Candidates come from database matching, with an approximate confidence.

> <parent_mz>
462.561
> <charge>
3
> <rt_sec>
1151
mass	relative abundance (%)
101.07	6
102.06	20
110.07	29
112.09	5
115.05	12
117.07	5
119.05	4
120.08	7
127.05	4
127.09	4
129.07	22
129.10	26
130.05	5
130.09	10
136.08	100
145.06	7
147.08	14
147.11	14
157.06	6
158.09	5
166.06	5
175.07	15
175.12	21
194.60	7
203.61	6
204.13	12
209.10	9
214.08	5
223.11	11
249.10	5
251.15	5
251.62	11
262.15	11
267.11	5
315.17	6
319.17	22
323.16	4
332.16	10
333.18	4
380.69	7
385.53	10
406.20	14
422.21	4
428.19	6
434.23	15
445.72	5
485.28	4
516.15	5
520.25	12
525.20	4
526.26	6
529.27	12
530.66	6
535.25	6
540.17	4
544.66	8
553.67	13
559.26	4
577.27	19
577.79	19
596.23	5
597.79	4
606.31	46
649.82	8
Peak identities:
mz,ion
606.31,y10²⁺
175.12,y1
577.79,y9²⁺
175.07,b2
147.08,a2
529.27,y8²⁺
385.53,y9³⁺
649.82,y11²⁺
157.06,b2-H2O
101.07,imm. Q
214.08,b3-H2O
158.09,y1-NH3
112.09,imm. R-NH3
597.79,y10-NH3²⁺
Matches: {"SSGPNRPQNSWR": "strong"}
Molecular formula: C57H88N22O19; Share of listed intensity explained: 24%; Backbone bonds with an ion: 5 of 11; Protein match: Autophagy-related protein 2 homolog A (Atg2a, Q6P4T0); Measured neutral mass: 1384.661 Da; Stretches of unproven order: N5-W11

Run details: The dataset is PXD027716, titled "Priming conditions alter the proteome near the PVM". The sample analysed here came from Mus musculus. Conditions of this sample: strain: T. gondii ME49 expressing GFP and luciferase; material: bone marrow-derived dendritic cells; treatment: Toxoplasma gondii infection; time: 2 h post-infection. Enzymatic digestion was performed using trypsin. Instrument = Q Exactive HF; fragmentation = HCD.